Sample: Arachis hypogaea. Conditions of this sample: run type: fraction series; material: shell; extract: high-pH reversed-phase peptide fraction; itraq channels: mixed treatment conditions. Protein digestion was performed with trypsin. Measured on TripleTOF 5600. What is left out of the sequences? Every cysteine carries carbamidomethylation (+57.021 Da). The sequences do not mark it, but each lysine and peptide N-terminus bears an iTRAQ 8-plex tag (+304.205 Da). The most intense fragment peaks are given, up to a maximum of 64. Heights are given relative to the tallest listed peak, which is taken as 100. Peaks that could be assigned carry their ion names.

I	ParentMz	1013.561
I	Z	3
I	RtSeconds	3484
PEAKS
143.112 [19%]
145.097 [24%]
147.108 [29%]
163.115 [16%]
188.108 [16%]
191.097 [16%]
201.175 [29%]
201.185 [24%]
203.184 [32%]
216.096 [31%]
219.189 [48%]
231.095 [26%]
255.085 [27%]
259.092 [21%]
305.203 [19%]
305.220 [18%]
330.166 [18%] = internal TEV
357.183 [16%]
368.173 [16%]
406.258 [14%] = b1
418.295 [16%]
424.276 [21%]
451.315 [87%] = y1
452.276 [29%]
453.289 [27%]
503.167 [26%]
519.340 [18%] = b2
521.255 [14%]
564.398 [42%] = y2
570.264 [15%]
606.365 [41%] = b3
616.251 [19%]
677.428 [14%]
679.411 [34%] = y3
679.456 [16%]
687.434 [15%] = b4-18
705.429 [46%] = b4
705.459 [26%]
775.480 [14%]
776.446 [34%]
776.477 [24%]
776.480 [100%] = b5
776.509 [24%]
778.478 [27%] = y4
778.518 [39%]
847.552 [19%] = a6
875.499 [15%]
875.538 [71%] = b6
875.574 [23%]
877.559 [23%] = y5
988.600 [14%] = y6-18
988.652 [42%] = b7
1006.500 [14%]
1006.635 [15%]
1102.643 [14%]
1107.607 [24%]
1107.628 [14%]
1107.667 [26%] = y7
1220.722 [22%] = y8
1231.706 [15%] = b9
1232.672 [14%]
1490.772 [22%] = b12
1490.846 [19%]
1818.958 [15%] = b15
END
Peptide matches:
#1 TLSVAVINESGDINTITEVVDLK 99%
Modified residues: only the fixed ones
Elemental formula: C119[13C]14H228N32[15N]2O45
Theoretical neutral mass: 3037.7008 Da
Matched intensity: 43%
Bonds covered: 16 of 22
Precursor neutral mass: 3037.661 Da
Order not fixed by the main ion series: N8-E9, S10-D12, I13-T15, T17-E18